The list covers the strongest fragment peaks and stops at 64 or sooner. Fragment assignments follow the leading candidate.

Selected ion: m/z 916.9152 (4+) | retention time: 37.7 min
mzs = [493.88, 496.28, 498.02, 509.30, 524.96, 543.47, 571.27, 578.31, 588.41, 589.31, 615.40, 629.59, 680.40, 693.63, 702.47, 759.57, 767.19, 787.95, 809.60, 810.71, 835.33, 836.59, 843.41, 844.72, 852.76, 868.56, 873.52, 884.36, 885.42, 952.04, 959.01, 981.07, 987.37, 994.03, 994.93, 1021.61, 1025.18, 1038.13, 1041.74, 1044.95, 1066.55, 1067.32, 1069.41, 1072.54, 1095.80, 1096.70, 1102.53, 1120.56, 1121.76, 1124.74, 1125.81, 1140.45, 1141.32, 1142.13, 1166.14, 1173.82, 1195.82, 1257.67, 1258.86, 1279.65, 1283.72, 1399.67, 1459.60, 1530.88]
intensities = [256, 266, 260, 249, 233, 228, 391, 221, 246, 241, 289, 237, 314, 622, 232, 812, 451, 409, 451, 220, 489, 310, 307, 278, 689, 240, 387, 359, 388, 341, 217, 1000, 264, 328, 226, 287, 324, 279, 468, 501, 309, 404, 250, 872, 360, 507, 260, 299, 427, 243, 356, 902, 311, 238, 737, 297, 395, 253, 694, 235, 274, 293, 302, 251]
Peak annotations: y(5) at 588.41 | y(8) +HFN[+0.9840] at 987.37 | y(15)^2 at 809.60 | y(16)^2 +Q at 873.52 | y(18)^2 +NT at 981.07 | y(20)^2 +GD at 1067.32 | y(21)^2 +F at 1140.45 | y(28)^3 at 1041.74 | b(7) at 680.40 | b(9) +GF at 884.36 | b(10) +H at 1021.61 | b(11) +V at 1120.56 | b(12) +H at 1257.67 | b(12)^2 at 629.59 | b(13)^2 +Q at 693.63 | b(14)^2 +F at 767.19 | b(20)^3 at 702.47 | b(33)^3 at 1173.82 | b(11)-H2O at 1102.53
Candidate sequences:
#1 GLAEGDHGFHVHQFGDNTQGC[+57.0215]TSAGPHFN[+0.9840]PESKK (prob. 70%)
#2 GLAEGDHGFHVHQFGDNTQGC[+57.0215]TSAGPHFNPESKK as its M+1 isotope (prob. 5%)
Deamidation and a 13C precursor both add about 1 Da.

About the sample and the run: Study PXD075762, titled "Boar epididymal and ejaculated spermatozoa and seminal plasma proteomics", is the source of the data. The biological source of the sample is Sus scrofa domesticus. The sample: strain: Pietrain; material: ejaculated spermatozoa; health: mature fertile; fraction: gel band 17; extract: SDS extraction, SDS-PAGE in-gel tryptic digest. Digest: trypsin. Fragment spectra were generated by CID and measured on LTQ Orbitrap Velos. Fragment tolerance: 0.5 m/z.